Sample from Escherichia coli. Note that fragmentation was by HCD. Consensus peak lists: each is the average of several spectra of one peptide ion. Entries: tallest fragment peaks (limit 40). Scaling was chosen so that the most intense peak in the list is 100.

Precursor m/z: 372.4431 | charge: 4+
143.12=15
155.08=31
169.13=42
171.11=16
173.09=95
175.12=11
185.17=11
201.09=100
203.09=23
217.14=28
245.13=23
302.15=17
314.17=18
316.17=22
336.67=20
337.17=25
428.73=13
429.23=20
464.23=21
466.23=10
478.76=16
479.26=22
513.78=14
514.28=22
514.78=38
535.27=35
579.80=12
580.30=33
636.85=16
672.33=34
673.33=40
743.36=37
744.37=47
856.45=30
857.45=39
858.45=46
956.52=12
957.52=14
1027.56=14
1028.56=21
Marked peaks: 175.12 is y_1 +R, 464.23 is y_4 +GMT, 535.27 is y_5 +A, 672.33 is y_6 +H, 336.67 is y_6^2, 743.36 is y_7 +A, 856.45 is y_8 +L, 428.73 is y_8^2, 513.78 is y_10^2 +AV, 201.09 is b_2 +AE, 314.17 is b_3 +L, 173.09 is a_2, 143.12 is int AV-CO, 171.11 is int AV, 337.17 is int AHAG
Ranked matches:
#1 AELM[+15.9949]AVLAHAGMTR, near certain
Calculated mass: 1485.7432 Da; Source protein: Biosynthetic arginine decarboxylase (speA, P21170); Position in protein: 153-166; Stretches of unproven order: A1-E2, A5-V6, G11-T13